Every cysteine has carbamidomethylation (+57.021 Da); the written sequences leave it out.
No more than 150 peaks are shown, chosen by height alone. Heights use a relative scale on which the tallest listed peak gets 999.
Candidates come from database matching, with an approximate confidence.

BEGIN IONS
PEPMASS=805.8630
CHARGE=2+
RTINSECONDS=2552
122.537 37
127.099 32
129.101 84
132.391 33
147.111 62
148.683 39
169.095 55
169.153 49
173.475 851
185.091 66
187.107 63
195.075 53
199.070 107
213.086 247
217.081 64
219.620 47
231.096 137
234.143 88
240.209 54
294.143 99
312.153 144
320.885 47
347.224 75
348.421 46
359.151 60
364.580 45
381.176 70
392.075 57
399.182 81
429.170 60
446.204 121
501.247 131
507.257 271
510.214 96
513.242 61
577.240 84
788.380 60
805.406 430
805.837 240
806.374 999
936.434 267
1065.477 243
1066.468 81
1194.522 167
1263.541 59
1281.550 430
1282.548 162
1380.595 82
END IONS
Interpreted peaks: 1281.550: y11; 507.257: y4; 936.434: y8; 213.086: b2-H2O; 1065.477: y9; 1194.522: y10; 1282.548: y11 M+1; 312.153: b3-H2O; 231.096: b2; 501.247: int. QVCL; 199.070: int. SE-H2O; 234.143: y2; 129.101: y1-H2O; 399.182: b4-H2O; 347.224: y3; 217.081: int. SE; 187.107: int. VS; 147.111: y1; 1263.541: y11-H2O; 169.095: int. VS-H2O
Candidate: ETVSEESDQVCLSK
Conf.: 99%
Close rivals: none
Matched intensity: 42% | Cleavages seen: 9 of 13 | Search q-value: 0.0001 | Measured neutral mass: 1609.711 Da

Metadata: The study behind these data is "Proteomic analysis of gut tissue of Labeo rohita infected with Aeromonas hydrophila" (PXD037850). The origin of the sample is Labeo rohita. Sample conditions: material: intestine tissue; treatment: vehicle (PBS injection); time: 48 hours post infection. Digestion enzyme: trypsin. MS/MS on Orbitrap Fusion, fragmentation by HCD.